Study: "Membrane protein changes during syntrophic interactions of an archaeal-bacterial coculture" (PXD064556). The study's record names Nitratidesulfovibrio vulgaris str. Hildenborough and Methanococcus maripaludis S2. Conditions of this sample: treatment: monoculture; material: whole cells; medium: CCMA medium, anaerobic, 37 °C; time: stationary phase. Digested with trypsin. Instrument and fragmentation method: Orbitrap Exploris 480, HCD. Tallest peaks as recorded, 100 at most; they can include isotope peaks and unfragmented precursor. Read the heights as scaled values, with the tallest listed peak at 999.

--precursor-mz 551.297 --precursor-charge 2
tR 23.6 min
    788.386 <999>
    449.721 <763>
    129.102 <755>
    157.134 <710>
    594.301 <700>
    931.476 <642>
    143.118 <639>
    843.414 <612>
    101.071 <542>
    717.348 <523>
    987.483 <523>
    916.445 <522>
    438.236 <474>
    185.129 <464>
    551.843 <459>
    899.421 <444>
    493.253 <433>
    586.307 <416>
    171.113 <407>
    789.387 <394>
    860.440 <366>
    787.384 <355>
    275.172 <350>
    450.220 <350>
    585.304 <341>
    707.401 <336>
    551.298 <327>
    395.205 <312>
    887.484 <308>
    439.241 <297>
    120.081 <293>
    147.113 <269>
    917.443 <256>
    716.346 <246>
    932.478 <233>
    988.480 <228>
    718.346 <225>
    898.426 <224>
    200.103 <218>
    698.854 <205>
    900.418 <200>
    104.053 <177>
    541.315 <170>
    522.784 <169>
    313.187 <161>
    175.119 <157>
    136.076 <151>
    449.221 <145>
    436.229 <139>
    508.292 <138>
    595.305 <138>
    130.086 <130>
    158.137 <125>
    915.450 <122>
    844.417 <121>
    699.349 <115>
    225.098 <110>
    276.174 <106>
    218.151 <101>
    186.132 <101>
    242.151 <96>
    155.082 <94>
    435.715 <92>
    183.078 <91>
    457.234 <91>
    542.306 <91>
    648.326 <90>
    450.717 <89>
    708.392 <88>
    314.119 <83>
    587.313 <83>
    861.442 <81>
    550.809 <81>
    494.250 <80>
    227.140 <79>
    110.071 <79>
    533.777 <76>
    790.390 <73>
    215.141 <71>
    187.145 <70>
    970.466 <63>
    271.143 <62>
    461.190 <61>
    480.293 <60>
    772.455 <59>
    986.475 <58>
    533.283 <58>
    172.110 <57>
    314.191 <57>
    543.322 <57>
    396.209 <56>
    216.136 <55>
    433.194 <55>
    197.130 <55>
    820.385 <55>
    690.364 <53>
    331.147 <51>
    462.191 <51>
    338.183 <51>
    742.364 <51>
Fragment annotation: 175.119 = y1; 436.229 = y4; 493.253 = y5; 594.301 = y6; 860.440 = y8; 931.476 = y9; 522.784 = y10(2+); 171.113 = b2; 242.151 = b3; 395.205 = b4; 508.292 = b5; 690.364 = y7-NH3; 843.414 = y8-NH3; 457.234 = y9-H2O(2+); 143.118 = a2; 480.293 = a5; 551.298 = precursor(2+); 338.183 = internal LAH[Oxidation]; 110.071 = immonium H; 120.081 = immonium F; 396.209 = b4 13C; 595.305 = y6 13C; 844.417 = y8-NH3 13C; 861.442 = y8 13C; 932.478 = y9 13C
Best hit: GLAH[Oxidation]ITGGGFR
Certainty: 90%
Mods: oxidation on H4
Elemental formula: C48H76N16O14
Matched intensity: 28%
Measured neutral mass: 1100.579 Da
Residues the ladder does not order: G8-F10